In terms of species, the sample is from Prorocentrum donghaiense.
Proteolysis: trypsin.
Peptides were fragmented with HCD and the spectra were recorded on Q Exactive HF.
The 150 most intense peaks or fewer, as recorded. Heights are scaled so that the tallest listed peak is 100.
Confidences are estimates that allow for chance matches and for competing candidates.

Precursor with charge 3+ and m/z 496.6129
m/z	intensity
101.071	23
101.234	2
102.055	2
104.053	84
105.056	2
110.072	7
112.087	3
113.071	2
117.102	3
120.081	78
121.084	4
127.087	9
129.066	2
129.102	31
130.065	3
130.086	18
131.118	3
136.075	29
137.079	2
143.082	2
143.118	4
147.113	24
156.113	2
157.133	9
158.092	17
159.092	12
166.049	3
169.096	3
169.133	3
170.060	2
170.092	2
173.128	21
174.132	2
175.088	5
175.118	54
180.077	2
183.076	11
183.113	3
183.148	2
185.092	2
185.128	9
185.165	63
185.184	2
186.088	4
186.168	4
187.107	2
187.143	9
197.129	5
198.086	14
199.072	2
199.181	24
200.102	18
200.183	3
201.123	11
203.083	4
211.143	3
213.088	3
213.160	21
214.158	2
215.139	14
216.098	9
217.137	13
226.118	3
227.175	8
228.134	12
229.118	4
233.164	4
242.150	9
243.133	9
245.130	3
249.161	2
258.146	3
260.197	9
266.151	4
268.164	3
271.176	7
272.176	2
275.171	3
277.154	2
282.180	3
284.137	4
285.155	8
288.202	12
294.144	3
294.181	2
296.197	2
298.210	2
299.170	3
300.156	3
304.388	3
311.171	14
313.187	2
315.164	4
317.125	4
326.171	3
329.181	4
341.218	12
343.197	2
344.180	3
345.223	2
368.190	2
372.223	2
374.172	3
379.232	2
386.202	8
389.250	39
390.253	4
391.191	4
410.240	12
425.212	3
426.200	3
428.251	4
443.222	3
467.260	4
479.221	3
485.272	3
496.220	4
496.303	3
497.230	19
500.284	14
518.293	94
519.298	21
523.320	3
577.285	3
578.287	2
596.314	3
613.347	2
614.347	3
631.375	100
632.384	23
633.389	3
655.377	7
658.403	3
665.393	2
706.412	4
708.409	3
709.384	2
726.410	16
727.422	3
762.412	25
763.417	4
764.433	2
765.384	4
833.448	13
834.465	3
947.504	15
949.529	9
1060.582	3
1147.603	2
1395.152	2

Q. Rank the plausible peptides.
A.
#1 VIQSINAMIETLR, 99%

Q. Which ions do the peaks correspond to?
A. 631.375 -> y5; 518.293 -> y4; 104.053 -> M immonium; 185.165 -> a2; 175.118 -> y1; 389.250 -> y3; 762.412 -> y6; 632.384 -> y5 isotope; 101.071 -> Q immonium; 519.298 -> y4 isotope; 173.128 -> int. SI-CO; 213.160 -> b2; 158.092 -> y1-NH3; 726.410 -> b7; 947.504 -> y8; 311.171 -> int. IQS-H2O; 500.284 -> y4-H2O; 198.086 -> int. QS-H2O; 215.139 -> int. TL; 833.448 -> y7; 217.137 -> int. MI-CO; 410.240 -> b4-H2O; 341.218 -> b3; 228.134 -> int. IN; 288.202 -> y2; 201.123 -> int. SI; 242.150 -> int. IQ; 187.143 -> int. TL-CO; 216.098 -> int. QS; 243.133 -> int. IE; 386.202 -> int. SINA; 271.176 -> y2-NH3; 655.377 -> b6; 175.088 -> int. AM-CO; 197.129 -> int. TL-H2O; 186.088 -> int. NA; 428.251 -> b4; 315.164 -> int. SIN; 763.417 -> y6 isotope; 390.253 -> y3 isotope; 317.125 -> int. NAM; 186.168 -> a2 isotope; 329.181 -> int. IQS; 203.083 -> int. AM; 1060.582 -> y9; 183.113 -> int. SI-H2O; 708.409 -> b7-H2O; 443.222 -> int. QSIN; 374.172 -> int. MIE; 326.171 -> int. IET-H2O; 299.170 -> int. INA; 633.389 -> y5 2nd isotope; 245.130 -> int. MI; 523.320 -> b5-H2O; 112.087 -> R-NH3 immonium; 344.180 -> int. IET; 614.347 -> y5-NH3; 372.223 -> y3-NH3; 709.384 -> b7-NH3; 102.055 -> E immonium; 1147.603 -> y10; 105.056 -> M immonium isotope; 174.132 -> int. SI-CO isotope

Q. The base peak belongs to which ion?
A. m/z 631.375 is due to y5, that is, the last 5 residues (IETLR), charge 1+.

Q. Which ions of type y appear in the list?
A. y1, y2, y3, y4, y5, y6, y7, y8, y9 and y10.

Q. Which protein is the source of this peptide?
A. Uncharacterized protein (PCOR1329_LOCUS13797, A0ABN9QPM5, Prorocentrum cordatum), residues 417 to 429.